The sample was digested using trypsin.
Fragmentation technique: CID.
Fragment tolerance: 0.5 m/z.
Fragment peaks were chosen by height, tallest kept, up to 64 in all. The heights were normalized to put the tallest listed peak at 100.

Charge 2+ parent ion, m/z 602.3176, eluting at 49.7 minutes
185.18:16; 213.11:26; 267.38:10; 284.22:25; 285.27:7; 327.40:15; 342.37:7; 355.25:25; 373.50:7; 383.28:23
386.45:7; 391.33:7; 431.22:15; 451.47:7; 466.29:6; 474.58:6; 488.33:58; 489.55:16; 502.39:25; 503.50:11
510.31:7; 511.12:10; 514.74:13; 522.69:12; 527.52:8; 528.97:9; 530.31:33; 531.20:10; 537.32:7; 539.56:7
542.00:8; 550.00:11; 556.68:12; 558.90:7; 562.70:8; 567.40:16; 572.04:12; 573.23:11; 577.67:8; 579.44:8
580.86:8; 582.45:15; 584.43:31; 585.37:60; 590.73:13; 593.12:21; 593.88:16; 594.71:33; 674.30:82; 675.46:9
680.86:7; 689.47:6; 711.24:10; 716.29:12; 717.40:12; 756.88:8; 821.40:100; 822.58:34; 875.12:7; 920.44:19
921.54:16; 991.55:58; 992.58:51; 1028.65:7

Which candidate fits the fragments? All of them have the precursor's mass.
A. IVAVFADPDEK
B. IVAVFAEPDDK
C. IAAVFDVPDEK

A, IVAVFADPDEK.

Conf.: 0.99
Fragment assignments: 391.33 -> y3+, 488.33 -> y4+, 674.30 -> y6+, 821.40 -> y7+, 920.44 -> y8+, 991.55 -> y9+, 213.11 -> b2+, 284.22 -> b3+, 383.28 -> b4+, 530.31 -> b5+, 716.29 -> b7+, 185.18 -> a2+, 355.25 -> a4+, 502.39 -> a5+, 531.20 -> b5+ iso1, 675.46 -> y6+ iso1, 822.58 -> y7+ iso1